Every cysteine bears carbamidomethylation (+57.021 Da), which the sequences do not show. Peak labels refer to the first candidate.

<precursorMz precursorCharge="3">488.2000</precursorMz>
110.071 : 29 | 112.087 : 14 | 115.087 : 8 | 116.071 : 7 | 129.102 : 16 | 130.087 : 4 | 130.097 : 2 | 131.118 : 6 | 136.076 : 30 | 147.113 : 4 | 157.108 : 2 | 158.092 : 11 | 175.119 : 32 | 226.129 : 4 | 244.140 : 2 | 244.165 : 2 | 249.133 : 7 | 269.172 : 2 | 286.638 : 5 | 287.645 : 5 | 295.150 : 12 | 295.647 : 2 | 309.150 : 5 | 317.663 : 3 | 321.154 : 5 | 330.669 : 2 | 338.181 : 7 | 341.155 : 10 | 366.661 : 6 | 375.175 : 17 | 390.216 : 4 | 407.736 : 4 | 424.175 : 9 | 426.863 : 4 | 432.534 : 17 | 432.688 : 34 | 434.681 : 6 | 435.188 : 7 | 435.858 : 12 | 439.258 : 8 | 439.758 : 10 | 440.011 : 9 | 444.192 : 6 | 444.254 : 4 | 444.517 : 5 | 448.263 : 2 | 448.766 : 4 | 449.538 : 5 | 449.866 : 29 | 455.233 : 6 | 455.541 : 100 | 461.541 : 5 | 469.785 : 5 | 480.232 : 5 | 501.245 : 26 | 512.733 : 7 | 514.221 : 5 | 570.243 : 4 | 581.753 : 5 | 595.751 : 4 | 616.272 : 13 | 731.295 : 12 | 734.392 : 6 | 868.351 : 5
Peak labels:
m/z 175.119: y1
m/z 338.181: y2
m/z 501.245: y3
m/z 616.272: y4
m/z 731.295: y5
m/z 868.351: y6
m/z 434.681: y6(2+)
m/z 512.733: y7(2+)
m/z 570.243: y8(2+)
m/z 432.534: y9(3+)
m/z 157.108: y1-18
m/z 158.092: y1-17
m/z 321.154: y2-17
m/z 226.129: b2-98
m/z 341.155: b3-98
m/z 249.133: b4-98(2+)
m/z 317.663: b5-98(2+)
m/z 375.175: b6-98(2+)
m/z 432.688: b7-98(2+)
m/z 514.221: b8-98(2+)
m/z 595.751: b9-98(2+)
m/z 455.541: p-98(3+)
m/z 110.071: imm(H)
m/z 112.087: imm(R-17)
m/z 136.076: imm(Y)
Interpretation: S(ph)RDRHDDYYR, probability 99%
Mods: phosphorylation on S1 | Chemical formula: C57H84N21O23P | Explained intensity: 62% | Cleavages seen: 9 of 9 | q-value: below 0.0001 | From protein: Cleavage and polyadenylation specificity factor subunit 6 (CPSF6, Q16630) | Residues: 513-522 | Species: Homo sapiens | Observed mass: 1461.578 Da

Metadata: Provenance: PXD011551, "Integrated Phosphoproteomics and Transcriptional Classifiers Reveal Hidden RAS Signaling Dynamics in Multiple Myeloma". Species sampled: Homo sapiens. Cells lysed in guanidine HCl, trypsin digested, desalted on C18, phosphopeptides enriched by Fe3+-IMAC; nanoLC 3.5 h gradient on C18, Q Exactive Plus, data-dependent HCD, label-free. Conditions of this sample: health: multiple myeloma; strain: AMO-1; extract: phosphopeptide enrichment (Fe3+-IMAC). The enzyme used for digestion was trypsin. Tandem mass spectra were obtained on Q Exactive Plus by means of HCD fragmentation.